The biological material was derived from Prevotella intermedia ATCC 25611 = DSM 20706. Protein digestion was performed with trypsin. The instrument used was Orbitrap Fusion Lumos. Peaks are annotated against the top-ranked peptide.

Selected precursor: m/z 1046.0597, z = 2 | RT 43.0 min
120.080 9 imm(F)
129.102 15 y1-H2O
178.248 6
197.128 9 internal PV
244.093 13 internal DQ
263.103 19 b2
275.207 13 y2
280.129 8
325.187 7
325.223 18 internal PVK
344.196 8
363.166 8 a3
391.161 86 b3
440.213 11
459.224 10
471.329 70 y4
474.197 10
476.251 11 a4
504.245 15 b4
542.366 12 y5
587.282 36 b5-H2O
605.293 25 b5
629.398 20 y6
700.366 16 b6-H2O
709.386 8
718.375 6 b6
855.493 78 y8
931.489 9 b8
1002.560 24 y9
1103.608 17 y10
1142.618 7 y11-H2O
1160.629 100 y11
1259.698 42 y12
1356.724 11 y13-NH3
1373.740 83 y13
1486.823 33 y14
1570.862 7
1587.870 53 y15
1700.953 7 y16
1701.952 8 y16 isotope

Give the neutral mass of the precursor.
In daltons, 2090.105, from (m/z − 1.00728) × 2.

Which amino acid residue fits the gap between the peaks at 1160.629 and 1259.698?
The residue matching the gap of 99.069 is valine (V), residue mass 99.068.

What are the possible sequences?
FDQITINVGTFPESAPVKK
Estimated confidence: 99%

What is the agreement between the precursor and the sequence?
Error in ppm: 0.0 (calculated m/z 1046.0597).

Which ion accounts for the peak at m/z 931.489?
That's b8 at m/z 931.489, in other words the first 8 residues (FDQITINV), charge 1+.